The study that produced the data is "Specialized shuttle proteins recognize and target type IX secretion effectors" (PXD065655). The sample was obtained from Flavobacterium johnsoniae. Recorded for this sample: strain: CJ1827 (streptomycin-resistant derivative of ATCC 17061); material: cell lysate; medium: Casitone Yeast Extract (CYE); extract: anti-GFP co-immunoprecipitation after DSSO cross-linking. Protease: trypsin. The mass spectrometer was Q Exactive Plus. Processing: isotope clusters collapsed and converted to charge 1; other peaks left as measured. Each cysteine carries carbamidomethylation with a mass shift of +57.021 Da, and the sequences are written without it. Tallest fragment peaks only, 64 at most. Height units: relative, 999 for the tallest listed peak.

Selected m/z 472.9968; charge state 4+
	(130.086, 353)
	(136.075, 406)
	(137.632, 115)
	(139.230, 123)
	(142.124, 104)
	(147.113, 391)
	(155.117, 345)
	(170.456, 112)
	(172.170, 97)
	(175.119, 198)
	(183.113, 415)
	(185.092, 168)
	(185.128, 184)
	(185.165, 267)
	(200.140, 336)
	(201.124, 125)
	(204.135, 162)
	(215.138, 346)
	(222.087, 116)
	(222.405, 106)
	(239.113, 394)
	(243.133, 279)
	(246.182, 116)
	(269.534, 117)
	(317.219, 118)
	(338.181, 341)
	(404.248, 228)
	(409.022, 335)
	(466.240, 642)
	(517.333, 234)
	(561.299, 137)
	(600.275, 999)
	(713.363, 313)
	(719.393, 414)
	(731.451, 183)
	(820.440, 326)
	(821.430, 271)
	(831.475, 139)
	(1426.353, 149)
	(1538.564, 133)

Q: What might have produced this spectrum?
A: THVFDLNIETSDIKEK
Estimated confidence: confident
Competing matches: none

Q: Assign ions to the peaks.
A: 130.086 = y(1)-NH3, 147.113 = y(1), 215.138 = int IE-CO, 239.113 = b(2), 243.133 = int IE, 338.181 = b(3), 404.248 = y(3), 466.240 = y(8)-H2O²⁺, 517.333 = y(4), 600.275 = b(5), 713.363 = b(6), 719.393 = y(6), 820.440 = y(7)